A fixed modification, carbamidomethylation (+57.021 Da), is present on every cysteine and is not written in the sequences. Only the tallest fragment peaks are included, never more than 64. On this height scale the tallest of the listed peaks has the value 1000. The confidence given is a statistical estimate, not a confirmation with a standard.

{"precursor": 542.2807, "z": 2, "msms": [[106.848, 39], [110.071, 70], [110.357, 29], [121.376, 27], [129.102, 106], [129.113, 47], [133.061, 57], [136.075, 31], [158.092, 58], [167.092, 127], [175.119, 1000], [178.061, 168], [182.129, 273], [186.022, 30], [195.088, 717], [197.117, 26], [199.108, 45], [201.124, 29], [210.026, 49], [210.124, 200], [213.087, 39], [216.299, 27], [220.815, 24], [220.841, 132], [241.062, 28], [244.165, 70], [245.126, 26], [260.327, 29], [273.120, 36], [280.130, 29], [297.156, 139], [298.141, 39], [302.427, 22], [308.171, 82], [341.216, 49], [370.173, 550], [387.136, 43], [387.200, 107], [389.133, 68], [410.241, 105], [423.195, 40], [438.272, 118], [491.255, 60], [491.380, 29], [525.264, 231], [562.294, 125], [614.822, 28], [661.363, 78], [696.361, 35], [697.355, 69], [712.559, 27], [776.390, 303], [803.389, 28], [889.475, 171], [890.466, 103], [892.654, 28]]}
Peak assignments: 175.119: y1 | 195.088: b2 | 776.390: y8 | 889.475: y9 | 297.156: b6^2 | 167.092: a2 | 562.294: y6 | 308.171: b3 | 661.363: y7 | 110.071: immonium H | 491.255: y5 | 158.092: y1-NH3 | 129.113: immonium R | 423.195: b4 | 245.126: y2-NH3
Candidate: GHIDVAASASR
ID confidence: confident
Modifications: none | Formula: C44H74N16O16 | Calculated monoisotopic mass: 1082.5469 Da | Precursor mass error: -0.0 ppm | Matched intensity: 49% | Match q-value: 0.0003 | Neutral mass: 1082.547 Da | Residues the ladder does not order: G1-H2, A7-S10

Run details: The sample was digested using trypsin. The instrument used was Orbitrap Fusion. Fragment m/z values are singly charged equivalents where a charge could be assigned, and as recorded otherwise.